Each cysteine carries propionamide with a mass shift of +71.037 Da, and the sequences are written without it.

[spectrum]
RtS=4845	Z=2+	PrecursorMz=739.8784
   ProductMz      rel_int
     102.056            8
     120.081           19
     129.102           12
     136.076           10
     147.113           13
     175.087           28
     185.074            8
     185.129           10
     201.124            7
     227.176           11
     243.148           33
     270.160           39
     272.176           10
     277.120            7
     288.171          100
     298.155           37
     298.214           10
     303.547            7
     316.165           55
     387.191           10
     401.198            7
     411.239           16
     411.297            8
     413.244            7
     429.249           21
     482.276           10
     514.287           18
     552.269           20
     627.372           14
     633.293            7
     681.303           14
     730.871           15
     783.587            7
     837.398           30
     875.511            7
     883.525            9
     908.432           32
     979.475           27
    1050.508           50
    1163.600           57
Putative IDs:
1. W[Oxidation]LLAAAGVEFEEK (fair)
Labelled peaks:
E immonium	102.056
F immonium	120.081
y1-H2O	129.102
y1	147.113
a1	175.087
internal-LA	185.129
internal-LL	227.176
internal-EF	277.120
a2	288.171
b2-H2O	298.155
internal-LLA	298.214
b2	316.165
y3-H2O	387.191
b3-H2O	411.239
b3	429.249
b4-H2O	482.276
y4	552.269
y5	681.303
prec-H2O^2+	730.871
y7	837.398
y8	908.432
y9	979.475
y10	1050.508
y11	1163.600

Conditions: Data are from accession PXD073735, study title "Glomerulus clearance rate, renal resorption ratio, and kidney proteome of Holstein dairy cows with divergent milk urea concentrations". This sample is of Bos taurus origin. Proteolytic enzyme: trypsin. The data come from Q Exactive HF.